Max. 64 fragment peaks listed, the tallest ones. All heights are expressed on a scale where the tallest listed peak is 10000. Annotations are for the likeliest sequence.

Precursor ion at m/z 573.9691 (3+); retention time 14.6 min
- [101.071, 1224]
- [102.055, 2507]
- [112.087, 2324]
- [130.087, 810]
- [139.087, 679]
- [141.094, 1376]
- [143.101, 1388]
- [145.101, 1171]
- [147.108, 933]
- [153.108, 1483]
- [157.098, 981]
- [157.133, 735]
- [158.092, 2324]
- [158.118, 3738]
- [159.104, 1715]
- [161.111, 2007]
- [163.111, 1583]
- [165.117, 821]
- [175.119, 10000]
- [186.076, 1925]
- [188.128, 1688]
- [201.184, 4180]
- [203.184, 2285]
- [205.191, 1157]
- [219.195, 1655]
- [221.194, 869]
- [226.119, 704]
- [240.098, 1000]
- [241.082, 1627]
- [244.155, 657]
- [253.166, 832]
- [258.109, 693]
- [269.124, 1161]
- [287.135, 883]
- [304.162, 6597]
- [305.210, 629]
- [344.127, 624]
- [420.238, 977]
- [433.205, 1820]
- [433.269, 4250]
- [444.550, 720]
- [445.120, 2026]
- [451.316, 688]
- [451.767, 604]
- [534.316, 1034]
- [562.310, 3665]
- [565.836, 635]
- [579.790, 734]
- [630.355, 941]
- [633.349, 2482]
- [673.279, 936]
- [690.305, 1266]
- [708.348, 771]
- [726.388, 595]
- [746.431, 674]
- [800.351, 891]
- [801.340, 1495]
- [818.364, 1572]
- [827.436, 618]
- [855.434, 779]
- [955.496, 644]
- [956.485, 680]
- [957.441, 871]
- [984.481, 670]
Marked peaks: y1 +R 175.12 | y2 +E 304.16 | y3 +E 433.21 | y5 +QE 690.31 | y6 +Q 818.36 | y9++ +ALR 579.79 | b1 +(itraq8)-Q 433.27 | b2 +E 562.31 | b3 +A 633.35 | b4 +L 746.43 | b5++ +R 451.77 | y1-NH3 158.09 | y2-NH3 287.14 | y5-NH3 673.28 | y6-H2O 800.35 | y6-NH3 801.34 | y7-NH3 957.44 | a2 534.32 | QE-H2O internal 240.10 | QE internal 258.11 | immonium Q 101.07 | immonium E 102.06 | immonium R-NH3 112.09 | whole tag 305.21
Proposed sequence: (itraq8)-QEALRQQEEER
ID confidence: 99%
Not ruled out: none close
PTMs: an iTRAQ 8-plex tag on the N-terminus
Formula: C63[13C]7H118N23[15N]O26
Calculated monoisotopic mass: 1718.8854 Da
Matched intensity: 50%
Bonds covered: 9 of 10
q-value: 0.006
From protein: Complexin-2 (Cplx2, P84087)
Protein positions: 38-48
Residues whose order the peaks leave open: Q7-E8

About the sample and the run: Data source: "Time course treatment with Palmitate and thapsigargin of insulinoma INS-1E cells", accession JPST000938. Biological source: Rattus rattus. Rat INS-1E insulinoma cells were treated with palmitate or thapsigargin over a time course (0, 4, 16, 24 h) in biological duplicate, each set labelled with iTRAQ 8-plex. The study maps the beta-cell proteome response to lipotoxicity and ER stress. Sample details: material: INS-1E insulinoma cells; strain: INS-1E. The protease here was trypsin. The instrument was LTQ Orbitrap Velos, and the fragmentation method was HCD.